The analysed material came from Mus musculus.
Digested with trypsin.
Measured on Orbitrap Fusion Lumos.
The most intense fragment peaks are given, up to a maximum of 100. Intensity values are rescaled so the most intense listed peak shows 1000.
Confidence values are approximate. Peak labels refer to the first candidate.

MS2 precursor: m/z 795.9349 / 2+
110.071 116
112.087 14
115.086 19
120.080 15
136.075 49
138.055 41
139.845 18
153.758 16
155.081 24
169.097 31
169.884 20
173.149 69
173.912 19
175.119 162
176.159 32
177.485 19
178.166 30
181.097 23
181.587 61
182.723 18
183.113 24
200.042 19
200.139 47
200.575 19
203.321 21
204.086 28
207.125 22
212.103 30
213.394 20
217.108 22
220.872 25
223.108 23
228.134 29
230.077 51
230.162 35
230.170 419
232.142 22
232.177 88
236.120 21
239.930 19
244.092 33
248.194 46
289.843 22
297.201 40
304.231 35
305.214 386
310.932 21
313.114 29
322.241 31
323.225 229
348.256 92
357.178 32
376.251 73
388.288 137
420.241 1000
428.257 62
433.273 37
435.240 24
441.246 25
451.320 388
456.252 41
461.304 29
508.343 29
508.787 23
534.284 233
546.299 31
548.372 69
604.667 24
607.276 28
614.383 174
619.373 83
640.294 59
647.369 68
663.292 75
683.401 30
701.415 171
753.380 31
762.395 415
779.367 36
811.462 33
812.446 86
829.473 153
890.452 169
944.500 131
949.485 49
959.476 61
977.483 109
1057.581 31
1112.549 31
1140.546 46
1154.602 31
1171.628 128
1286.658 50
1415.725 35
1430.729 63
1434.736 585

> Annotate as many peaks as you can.
immonium Y at 136.075, int. NI-28 at 200.139, int. NI at 228.134, int. DQ at 244.092, tag ion at 305.214, int. IDQ at 357.178, b1 at 420.241, y1 at 451.320, b2 at 534.284, y2 at 614.383, a3 at 619.373, b3 at 647.369, y3-18 at 683.401, y3 at 701.415, b4 at 762.395, y4-18 at 811.462, y4-17 at 812.446, y4 at 829.473, b5 at 890.452, y5 at 944.500, a6 at 949.485, b6-18 at 959.476, b6 at 977.483, y6 at 1057.581, a7 at 1112.549, b7 at 1140.546, y7-17 at 1154.602, y7 at 1171.628

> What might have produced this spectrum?
1. [TMTpro]-N[Deamidated]NIDQSYK[TMTpro] | 0.99